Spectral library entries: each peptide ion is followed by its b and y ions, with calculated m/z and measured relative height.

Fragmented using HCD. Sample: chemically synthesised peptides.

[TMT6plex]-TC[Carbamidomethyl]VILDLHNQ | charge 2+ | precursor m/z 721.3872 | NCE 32
147.076 1 y1
261.119 11 y2
331.218 4 b1
398.178 21 y3
491.249 6 b2
511.262 13 y4
590.317 18 b3
591.331 29 b8^2+
626.289 2 y5
648.353 32 b9^2+
703.401 25 b4
739.373 1 y6
816.485 13 b5
931.512 100 b6
1044.596 53 b7
1181.655 3 b8

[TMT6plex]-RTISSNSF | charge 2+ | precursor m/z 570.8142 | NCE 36
166.086 89 y1
253.118 74 y2
344.221 9 b4^2+
386.271 12 b1
387.737 23 b5^2+
444.759 100 b6^2+
487.319 10 b2
488.275 63 b7^2+
600.403 6 b3
687.435 10 b4
774.467 25 b5
888.510 76 b6
975.542 13 b7

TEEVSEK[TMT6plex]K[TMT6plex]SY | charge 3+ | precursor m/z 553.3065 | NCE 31
182.081 3 y1
231.098 25 b2
269.113 1 y2
360.140 12 b3
459.209 1 b4
492.318 7 y4^2+
556.839 9 y5^2+
600.355 67 y6^2+
626.371 10 y3
649.890 44 y7^2+
695.403 3 b8^2+
714.411 100 y8^2+
778.932 11 y9^2+

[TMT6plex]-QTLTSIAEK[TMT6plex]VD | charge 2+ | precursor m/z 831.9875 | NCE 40
134.045 5 y1
358.229 100 b1
459.276 82 b2
572.361 49 b3
590.371 68 y3
673.408 35 b4
715.935 20 b9^2+
719.414 22 y4
760.440 45 b5
765.469 4 b10^2+
790.451 33 y5
873.524 24 b6
903.535 16 y6
944.561 21 b7
990.567 17 y7
1073.604 22 b8
1091.615 24 y8
1305.746 8 y10

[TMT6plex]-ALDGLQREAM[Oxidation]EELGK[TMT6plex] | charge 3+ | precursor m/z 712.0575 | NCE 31
433.297 25 y2
529.318 100 b3
546.381 25 y3
803.427 100 y12^2+

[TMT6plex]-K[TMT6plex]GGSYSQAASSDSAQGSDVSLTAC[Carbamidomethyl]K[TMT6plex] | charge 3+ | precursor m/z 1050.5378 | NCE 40
351.239 4 b3^2+
376.276 58 y1
394.755 10 b4^2+
476.287 14 b5^2+
519.803 27 b6^2+
536.306 62 y2
583.832 100 b7^2+
587.428 26 b1
607.344 53 y3
619.351 82 b8^2+
644.450 7 b2
654.869 45 b9^2+
698.385 21 b10^2+
701.471 7 b3
708.391 60 y4
733.380 5 y12^2+
741.901 6 b11^2+
788.503 12 b4
799.415 42 b12^2+
821.475 24 y5
834.409 8 y14^2+
842.931 10 b13^2+
908.507 45 y6
951.566 13 b5
1007.576 27 y7
1038.598 19 b6
1122.603 10 y8
1166.657 28 b7
1237.694 25 b8
1266.656 18 y10
1308.731 11 b9
1395.763 6 b10
1552.784 4 y13
1597.822 9 b12

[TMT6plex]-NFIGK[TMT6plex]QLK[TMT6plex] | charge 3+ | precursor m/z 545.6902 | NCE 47
344.213 100 b1
376.276 70 y1
487.842 4 y4^2+
489.360 36 y2
491.282 83 b2
509.826 13 b5^2+
516.352 19 y5^2+
572.895 9 y6^2+
573.855 12 b6^2+
604.366 31 b3
617.418 24 y3
646.429 7 y7^2+
661.387 18 b4
1031.698 7 y5

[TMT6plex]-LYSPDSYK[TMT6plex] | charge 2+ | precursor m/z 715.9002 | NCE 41
343.254 100 b1
376.276 51 y1
506.318 61 b2
539.339 19 y2
593.350 35 b3
626.371 71 y3
741.398 9 y4
805.429 32 b5
838.451 45 y5
892.461 8 b6
925.483 20 y6
1088.546 13 y7

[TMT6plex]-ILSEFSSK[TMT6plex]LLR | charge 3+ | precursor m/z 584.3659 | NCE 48
175.119 100 y1
288.203 12 y2
343.254 48 b1
456.338 38 b2
540.342 11 y7^2+
543.370 35 b3
648.380 8 y9^2+
672.413 59 b4
675.905 20 b8^2+
704.922 11 y10^2+
819.481 12 b5
845.577 11 y5
906.513 13 b6
932.609 11 y6
1408.836 13 y10